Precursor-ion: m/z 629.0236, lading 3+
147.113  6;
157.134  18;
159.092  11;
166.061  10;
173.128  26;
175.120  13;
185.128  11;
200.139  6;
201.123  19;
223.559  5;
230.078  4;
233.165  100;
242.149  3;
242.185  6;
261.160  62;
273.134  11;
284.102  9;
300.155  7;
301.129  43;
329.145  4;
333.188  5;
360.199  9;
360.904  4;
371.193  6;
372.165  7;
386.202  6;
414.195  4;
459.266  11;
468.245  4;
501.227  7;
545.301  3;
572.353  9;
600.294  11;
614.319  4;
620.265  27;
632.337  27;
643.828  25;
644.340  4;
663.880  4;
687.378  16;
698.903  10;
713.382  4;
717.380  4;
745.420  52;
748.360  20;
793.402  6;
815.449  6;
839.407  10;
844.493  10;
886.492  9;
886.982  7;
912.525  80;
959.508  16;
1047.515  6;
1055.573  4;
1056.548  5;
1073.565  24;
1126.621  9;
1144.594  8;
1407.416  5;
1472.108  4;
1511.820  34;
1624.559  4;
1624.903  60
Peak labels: y1 175.120, int. AK 200.139, a2 233.165, b2 261.160, int. LDA 300.155, y3 360.199, int. LDAA 371.193, int. DAAK 386.202, y4 459.266, y5 572.353, y6 687.378, y13^2 698.903, y16^2 886.492, y8 912.525, y10 1126.621, y14 1511.820, y15 1624.903
Peptide: IFLDAAKDVPKDIVGQR - 0.99
PTMs: none | Calculated mass: 1884.0469 Da | Precursor mass error: +1.1 ppm | Matched intensity: 46%

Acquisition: Sample source (organism): Nitrososphaera viennensis EN76. Conditions of this sample: strain: EN76; material: cells; treatment: copper limitation (TETA chelator); time: 13 days; extract: TRIzol protein extract. Digestion enzyme: trypsin. Recorded on Q Exactive Plus. Note that fragments of known charge are reported as if singly charged.